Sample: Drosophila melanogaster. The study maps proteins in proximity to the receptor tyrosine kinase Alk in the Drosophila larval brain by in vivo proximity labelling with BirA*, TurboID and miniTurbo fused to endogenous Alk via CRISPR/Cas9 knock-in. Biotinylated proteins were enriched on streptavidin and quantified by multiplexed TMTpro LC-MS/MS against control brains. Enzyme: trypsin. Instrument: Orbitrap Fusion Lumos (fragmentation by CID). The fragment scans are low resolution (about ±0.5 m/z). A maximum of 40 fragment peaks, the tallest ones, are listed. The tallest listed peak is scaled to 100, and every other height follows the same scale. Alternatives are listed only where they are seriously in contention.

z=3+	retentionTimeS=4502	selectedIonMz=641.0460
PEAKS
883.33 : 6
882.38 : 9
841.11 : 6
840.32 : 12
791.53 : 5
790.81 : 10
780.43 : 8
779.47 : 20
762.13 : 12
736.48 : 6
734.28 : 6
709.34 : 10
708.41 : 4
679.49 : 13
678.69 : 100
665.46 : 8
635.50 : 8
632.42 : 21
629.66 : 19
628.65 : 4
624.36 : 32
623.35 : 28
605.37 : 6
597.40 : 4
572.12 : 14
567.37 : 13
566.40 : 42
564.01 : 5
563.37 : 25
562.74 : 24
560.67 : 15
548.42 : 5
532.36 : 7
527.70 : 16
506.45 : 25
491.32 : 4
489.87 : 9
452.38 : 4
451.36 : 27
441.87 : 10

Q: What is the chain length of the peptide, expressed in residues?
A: Residues: 12.

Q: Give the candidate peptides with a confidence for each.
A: {"(tmtpro)-NIPGIETINVDK(tmtpro)": "99%"}

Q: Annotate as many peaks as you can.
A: 451.36: y1, 566.40: y2, 665.46: y3, 779.47: y4, 532.36: b2, 572.12: b8 2+, 678.69: b10 2+, 548.42: y2-H2O, 506.45: b7-H2O 2+, 452.38: y1 isotope, 567.37: y2 isotope, 780.43: y4 isotope

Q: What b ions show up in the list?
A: b2, b8 and b10.

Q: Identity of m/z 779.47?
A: Ion y4 is the peak at m/z 779.47: the last 4 residues (NVDK), charge 1+.

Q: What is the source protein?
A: Large ribosomal subunit protein uL4 (RpL4, P09180), residues 226 to 237.